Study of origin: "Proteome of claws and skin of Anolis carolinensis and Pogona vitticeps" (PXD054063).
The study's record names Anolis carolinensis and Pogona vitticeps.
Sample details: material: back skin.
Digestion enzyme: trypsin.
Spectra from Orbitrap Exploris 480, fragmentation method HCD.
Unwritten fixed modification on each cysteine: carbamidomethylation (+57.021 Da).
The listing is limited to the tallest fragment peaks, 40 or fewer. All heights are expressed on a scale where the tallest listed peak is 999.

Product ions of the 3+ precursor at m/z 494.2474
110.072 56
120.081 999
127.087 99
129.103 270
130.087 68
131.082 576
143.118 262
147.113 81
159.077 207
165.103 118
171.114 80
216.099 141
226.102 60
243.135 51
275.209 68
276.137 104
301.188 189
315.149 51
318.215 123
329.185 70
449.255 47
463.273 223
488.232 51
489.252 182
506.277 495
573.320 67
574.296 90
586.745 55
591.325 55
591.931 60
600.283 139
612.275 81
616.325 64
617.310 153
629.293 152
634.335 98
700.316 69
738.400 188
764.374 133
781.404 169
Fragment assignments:
  120.08 F immonium
  129.10 y1-H2O
  130.09 y1-NH3
  131.08 a2
  143.12 int. GI-CO
  147.11 y1
  159.08 b2
  171.11 int. GI
  216.10 b3
  243.14 int. IE
  276.14 int. FQ
  301.19 y2-NH3
  318.22 y2
  329.19 b4
  449.26 y3
  488.23 int. QGMK[+43.0058]
  489.25 y4-NH3
  506.28 y4
  617.31 y5-NH3
  629.29 b7
  634.34 y5
  764.37 y6-NH3
  781.40 y6
Best candidate: SAGIENGAFQGMK[+43.0058]K
Certainty: 90%
Modified residues: carbamylation on K13 | Error: +4.3 ppm | Matched intensity: 75% | Protein's organism: Pogona vitticeps | Residues the ladder does not order: S1-A2, E5-G7